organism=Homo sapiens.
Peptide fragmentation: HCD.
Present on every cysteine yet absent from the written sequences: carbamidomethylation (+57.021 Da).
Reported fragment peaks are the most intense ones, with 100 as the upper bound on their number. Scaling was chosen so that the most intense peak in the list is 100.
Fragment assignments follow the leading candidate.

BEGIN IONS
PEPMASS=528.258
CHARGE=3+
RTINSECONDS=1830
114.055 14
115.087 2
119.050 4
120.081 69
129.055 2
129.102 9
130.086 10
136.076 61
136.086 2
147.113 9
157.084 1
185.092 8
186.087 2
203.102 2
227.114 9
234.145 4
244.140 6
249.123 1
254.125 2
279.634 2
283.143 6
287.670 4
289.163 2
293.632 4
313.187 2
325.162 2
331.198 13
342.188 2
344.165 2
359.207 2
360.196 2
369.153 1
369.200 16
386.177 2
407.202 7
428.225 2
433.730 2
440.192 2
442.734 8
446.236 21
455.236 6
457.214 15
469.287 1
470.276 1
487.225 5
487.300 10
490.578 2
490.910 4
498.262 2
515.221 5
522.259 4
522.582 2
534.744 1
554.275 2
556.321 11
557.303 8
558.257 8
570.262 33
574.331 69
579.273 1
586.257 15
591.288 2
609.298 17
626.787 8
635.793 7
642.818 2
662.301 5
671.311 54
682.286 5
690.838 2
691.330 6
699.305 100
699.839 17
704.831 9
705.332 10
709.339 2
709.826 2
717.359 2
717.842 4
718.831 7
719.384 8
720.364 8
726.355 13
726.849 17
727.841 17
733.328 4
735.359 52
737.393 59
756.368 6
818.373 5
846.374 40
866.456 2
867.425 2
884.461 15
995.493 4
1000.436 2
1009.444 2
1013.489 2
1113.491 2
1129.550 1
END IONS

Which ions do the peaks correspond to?
147.113: y1 | 234.145: y2 | 331.198: y3 | 487.300: y4 | 574.331: y5 | 287.670: y5^2+ | 737.393: y6 | 369.200: y6^2+ | 884.461: y7 | 442.734: y7^2+ | 642.818: y10^2+ | 699.839: y11^2+ | 735.359: y12^2+ | 490.578: y12^3+ | 114.055: b1 | 185.092: b2 | 455.236: b4 | 570.262: b5 | 699.305: b6 | 846.374: b7 | 1009.444: b8 | 626.787: b10^2+ | 718.831: b12^2+ | 129.102: y1-18 | 130.086: y1-17 | 313.187: y3-18 | 469.287: y4-18 | 470.276: y4-17 | 556.321: y5-18 | 557.303: y5-17 | 719.384: y6-18 | 720.364: y6-17 | 360.196: y6-18^2+ | 866.456: y7-18 | 433.730: y7-18^2+ | 995.493: y8-18 | 690.838: y11-18^2+ | 691.330: y11-17^2+ | 726.355: y12-18^2+ | 726.849: y12-17^2+ | 709.826: b12-18^2+ | 671.311: a6 | 818.373: a7 | 522.259: p-18^3+ | 522.582: p-17^3+ | 186.087: int(AN) | 244.140: int(SR) | 342.188: int(ANR) | 386.177: int(NRD) | 407.202: int(YSR) | 428.225: int(SRPS) | 457.214: int(ANRD) | 515.221: int(NRDE) | 554.275: int(FYSR) | 120.081: imm F | 136.076: imm Y | 490.910: y12^3+ iso1

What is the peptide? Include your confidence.
1. [+42.0106]-AANRDEFYSRPSK: 99%